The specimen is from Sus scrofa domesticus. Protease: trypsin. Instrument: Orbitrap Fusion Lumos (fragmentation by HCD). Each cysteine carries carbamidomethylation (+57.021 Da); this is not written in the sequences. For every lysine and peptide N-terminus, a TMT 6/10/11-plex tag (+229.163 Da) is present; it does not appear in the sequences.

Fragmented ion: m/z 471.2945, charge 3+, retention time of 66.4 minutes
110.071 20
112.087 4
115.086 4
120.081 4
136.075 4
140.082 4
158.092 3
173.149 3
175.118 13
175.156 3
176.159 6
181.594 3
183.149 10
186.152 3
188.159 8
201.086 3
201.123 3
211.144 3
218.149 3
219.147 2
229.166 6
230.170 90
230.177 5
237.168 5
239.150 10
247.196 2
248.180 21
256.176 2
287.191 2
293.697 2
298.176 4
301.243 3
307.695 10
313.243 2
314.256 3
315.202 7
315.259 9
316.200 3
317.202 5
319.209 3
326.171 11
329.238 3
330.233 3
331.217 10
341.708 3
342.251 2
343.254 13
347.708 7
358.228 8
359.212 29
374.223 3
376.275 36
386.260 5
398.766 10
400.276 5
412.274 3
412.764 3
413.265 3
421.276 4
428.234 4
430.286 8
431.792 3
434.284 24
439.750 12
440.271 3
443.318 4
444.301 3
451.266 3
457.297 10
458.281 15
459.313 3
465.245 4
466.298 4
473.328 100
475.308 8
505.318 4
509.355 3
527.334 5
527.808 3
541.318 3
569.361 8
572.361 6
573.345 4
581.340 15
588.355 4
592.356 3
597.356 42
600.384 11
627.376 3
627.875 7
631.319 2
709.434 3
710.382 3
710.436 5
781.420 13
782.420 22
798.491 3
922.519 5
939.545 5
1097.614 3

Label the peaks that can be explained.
{"y1 +K": 376.275, "y2 +P": 473.328, "y2++": 237.168, "y3 +D": 588.355, "y5 +PL": 798.491, "y7++ +VR": 527.334, "b1 +E": 359.212, "b2 +V": 458.281, "b3++ +R": 307.695, "b5++ +PL": 412.764, "b6 +D": 939.545, "b2-H2O": 440.271, "b3-NH3": 597.356, "b4-NH3++": 347.708, "b6-NH3": 922.519, "a1": 331.217, "a2": 430.286, "int PLD": 326.171, "imm(R-NH3)": 112.087, "intact tag": 230.170, "b5++ iso1": 413.265}

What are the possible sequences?
EVRPLDPK
Probability: 0.99

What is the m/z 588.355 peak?
The peak at m/z 588.355 is assigned to y3, which represents the last 3 residues (DPK), charge 1+.

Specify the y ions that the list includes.
y1, y2, y3, y5 and y7.